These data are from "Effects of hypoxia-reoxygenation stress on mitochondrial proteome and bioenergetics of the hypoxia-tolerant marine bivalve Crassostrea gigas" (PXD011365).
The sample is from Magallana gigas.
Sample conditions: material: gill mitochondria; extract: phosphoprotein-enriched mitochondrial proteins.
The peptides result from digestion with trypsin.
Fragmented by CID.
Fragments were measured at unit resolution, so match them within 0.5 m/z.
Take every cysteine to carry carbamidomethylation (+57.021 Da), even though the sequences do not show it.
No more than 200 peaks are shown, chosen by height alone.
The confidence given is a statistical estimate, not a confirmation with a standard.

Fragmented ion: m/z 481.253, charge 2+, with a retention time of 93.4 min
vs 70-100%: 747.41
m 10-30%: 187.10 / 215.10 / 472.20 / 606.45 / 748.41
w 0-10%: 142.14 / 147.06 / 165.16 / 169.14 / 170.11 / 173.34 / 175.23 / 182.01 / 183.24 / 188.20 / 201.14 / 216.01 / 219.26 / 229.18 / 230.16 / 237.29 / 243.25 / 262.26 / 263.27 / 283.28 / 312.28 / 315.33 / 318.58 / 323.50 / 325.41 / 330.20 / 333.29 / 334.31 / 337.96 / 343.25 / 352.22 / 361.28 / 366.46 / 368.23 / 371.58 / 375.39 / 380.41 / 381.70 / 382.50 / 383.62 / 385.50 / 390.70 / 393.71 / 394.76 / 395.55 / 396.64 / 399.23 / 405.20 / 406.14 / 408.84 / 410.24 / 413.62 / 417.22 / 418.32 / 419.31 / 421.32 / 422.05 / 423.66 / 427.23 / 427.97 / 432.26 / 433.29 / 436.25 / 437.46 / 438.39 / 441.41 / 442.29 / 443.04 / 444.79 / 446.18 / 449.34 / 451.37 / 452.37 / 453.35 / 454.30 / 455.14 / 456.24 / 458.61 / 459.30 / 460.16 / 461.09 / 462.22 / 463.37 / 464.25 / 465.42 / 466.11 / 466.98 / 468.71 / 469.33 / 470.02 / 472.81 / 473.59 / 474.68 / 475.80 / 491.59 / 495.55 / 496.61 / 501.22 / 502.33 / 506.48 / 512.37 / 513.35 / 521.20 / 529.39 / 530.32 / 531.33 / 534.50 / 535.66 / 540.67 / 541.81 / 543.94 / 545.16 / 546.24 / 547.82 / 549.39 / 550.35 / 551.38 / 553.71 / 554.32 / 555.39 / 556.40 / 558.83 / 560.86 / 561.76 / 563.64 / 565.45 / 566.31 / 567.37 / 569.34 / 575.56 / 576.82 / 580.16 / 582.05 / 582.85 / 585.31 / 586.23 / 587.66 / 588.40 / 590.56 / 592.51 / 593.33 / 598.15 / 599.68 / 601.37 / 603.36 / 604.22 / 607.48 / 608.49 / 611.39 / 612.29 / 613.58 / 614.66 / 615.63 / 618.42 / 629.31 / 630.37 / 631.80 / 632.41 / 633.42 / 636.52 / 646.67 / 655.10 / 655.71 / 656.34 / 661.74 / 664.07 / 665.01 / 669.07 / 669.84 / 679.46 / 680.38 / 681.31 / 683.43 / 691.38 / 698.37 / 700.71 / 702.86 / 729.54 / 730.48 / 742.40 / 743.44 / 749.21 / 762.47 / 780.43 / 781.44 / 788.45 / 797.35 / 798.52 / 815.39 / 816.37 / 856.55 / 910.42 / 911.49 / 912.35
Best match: DVDSLVWK
Confidence: 0.99
Close rivals: none close
Formula: C44H68N10O14
Bond coverage: 5 of 7
Observed mass: 960.491 Da
Matched peaks:
m/z 333.29: y2 +WK
m/z 432.26: y3 +V
m/z 632.41: y5 +SL
m/z 747.41: y6 +D
m/z 215.10: b2 +DV
m/z 330.20: b3 +D
m/z 530.32: b5 +SL
m/z 629.31: b6 +V
m/z 815.39: b7 +W
m/z 512.37: b5-H2O
m/z 187.10: a2
m/z 472.20: parent-H2O^2+
m/z 433.29: y3 M+1
m/z 513.35: b5-H2O M+1
m/z 531.33: b5 M+1
m/z 630.37: b6 M+1
m/z 633.42: y5 M+1
m/z 748.41: y6 M+1
m/z 816.37: b7 M+1